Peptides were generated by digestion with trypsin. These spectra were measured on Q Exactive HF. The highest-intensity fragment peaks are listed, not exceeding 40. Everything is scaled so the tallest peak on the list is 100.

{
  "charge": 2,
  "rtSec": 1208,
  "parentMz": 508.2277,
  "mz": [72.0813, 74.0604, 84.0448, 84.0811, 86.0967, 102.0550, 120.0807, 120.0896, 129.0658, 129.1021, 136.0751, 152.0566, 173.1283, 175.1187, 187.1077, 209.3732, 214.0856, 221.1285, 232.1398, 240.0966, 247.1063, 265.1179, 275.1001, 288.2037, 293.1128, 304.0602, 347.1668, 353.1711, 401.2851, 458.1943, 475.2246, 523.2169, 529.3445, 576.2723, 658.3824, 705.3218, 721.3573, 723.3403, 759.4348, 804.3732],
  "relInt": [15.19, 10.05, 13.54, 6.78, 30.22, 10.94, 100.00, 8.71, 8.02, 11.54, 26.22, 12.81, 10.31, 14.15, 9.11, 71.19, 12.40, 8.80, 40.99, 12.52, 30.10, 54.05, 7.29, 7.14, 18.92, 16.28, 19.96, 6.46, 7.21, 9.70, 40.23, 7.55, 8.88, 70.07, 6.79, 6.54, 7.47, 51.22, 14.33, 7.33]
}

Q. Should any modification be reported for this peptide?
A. No reportable modification.

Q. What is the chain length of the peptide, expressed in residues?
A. It has 8 residues.

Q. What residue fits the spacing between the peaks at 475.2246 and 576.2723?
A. Gap 101.0477: threonine (T), residue mass 101.0477.

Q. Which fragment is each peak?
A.
y1 +R	175.1187
y2 +G	232.1398
y3 +D	347.1668
y4 +Q	475.2246
y5 +T	576.2723
y6 +F	723.3403
b2 +EY	293.1128
y4-NH3	458.1943
y6-H2O 2+	353.1711
b2-H2O	275.1001
b4-H2O	523.2169
a1	102.0550
a2	265.1179
immonium T	74.0604
immonium E-H2O	84.0448
immonium F	120.0807
immonium Y	136.0751

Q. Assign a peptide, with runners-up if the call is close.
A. EYFTQDGR
Match confidence: 0.99

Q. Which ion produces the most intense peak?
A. The ion observed at m/z 120.0807 is immonium F. It represents the immonium ion of phenylalanine.

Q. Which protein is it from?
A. RNA recognition motif-containing protein (TGME49_321500, S8FBK6), residues 287 to 294.

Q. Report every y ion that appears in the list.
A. y1, y2, y3, y4, y5 and y6.

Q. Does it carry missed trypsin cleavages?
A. It has none.